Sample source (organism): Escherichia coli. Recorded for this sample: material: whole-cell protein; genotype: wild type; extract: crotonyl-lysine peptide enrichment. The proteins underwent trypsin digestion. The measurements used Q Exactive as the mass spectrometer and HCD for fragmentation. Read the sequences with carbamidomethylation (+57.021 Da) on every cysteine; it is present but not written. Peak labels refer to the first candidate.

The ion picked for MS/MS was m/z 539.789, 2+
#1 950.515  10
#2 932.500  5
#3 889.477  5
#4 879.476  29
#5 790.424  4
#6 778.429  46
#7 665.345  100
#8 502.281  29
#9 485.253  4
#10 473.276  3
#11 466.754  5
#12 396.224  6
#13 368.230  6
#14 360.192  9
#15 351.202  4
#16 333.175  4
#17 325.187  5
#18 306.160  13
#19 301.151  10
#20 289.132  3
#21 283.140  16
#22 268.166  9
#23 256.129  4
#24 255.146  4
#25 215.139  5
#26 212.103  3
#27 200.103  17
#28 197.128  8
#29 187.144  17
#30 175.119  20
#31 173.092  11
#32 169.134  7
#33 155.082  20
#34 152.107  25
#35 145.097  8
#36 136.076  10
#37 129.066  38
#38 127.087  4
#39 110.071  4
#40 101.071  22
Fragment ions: 175.119 = y_1+ | 306.160 = y_2+ | 502.281 = y_3+ | 665.345 = y_4+ | 333.175 = y_4++ | 778.429 = y_5+ | 879.476 = y_6+ | 950.515 = y_7+ | 129.066 = b_2+ | 200.103 = b_3+ | 301.151 = b_4+ | 289.132 = y_2-NH3+ | 485.253 = y_3-NH3+ | 932.500 = y_7-H2O+ | 466.754 = y_7-H2O++ | 283.140 = b_4-H2O+ | 396.224 = b_5-H2O+ | 101.071 = a_2+ | 145.097 = internal AT-CO | 155.082 = internal AT-H2O | 173.092 = internal AT | 187.144 = internal TL-CO | 197.128 = internal TL-H2O | 215.139 = internal TL | 360.192 = internal YK(+68.03) | 473.276 = internal LYK(+68.03) | 136.076 = imm. Y
Potential peptides:
1. GAATLYK(+68.03)MR: very high, 99%
Modified residues: crotonylation on K7
Molecular formula: C48H79N13O13S
Calculated mass: 1077.5641 Da
Intensity explained: 85%